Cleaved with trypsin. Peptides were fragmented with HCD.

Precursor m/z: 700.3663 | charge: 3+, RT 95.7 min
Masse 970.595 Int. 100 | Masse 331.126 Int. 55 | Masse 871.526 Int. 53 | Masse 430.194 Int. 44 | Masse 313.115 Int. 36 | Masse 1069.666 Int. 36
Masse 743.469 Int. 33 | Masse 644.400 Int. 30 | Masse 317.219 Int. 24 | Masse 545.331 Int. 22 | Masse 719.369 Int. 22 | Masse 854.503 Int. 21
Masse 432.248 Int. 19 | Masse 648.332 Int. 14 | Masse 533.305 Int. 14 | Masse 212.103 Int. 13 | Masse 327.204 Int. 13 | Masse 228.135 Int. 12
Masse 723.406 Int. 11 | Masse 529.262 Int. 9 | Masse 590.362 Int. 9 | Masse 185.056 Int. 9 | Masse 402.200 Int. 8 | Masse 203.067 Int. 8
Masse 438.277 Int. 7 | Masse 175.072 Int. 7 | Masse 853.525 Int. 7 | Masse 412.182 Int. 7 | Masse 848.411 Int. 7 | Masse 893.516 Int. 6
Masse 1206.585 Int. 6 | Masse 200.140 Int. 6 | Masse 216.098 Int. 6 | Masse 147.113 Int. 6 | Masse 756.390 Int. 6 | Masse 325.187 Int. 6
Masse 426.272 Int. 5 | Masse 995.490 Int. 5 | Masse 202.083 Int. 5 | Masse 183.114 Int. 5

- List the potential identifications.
  PGGLLLGDVAPNFEAN[Deamidated]TTVGR, probability 0.99

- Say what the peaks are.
  719.369 = y7; 648.332 = y6; 533.305 = y5; 212.103 = b3; 723.406 = b8; 590.362 = b7-H2O; 438.277 = b5; 848.411 = y8; 893.516 = b10; 1206.585 = y11; 325.187 = b4; 995.490 = y9